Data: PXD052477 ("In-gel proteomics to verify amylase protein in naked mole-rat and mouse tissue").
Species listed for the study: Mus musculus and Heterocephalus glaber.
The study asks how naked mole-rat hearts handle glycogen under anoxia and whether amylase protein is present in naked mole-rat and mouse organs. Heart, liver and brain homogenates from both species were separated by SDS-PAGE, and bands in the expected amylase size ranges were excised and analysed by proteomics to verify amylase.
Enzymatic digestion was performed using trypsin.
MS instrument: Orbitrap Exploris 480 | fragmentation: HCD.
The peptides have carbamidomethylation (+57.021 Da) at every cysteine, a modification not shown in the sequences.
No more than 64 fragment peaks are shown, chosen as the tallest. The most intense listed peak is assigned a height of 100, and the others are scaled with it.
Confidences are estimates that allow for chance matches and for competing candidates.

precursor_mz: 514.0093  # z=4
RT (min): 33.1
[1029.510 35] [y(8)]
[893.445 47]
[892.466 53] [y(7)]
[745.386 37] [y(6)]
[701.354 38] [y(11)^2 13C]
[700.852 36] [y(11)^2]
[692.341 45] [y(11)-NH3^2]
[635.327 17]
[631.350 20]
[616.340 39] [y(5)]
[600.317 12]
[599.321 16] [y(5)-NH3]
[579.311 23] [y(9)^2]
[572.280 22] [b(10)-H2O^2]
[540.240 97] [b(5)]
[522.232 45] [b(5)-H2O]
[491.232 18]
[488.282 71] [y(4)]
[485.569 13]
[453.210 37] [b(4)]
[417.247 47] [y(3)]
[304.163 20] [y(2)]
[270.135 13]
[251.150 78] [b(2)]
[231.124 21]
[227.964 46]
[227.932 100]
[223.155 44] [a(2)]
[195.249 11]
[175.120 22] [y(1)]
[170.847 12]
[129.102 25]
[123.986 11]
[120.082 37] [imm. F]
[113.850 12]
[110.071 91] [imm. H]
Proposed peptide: HLSDSINEKHFEQAIER
Match confidence: 0.99
Mods: none
Formula: C88H137N27O30
Theoretical neutral mass: 2052.0025 Da
Precursor error: +2.7 ppm
Intensity explained: 71%
Observed mass: 2052.008 Da
Residues the ladder does not order: H1-L2, S3-D4, N7-E8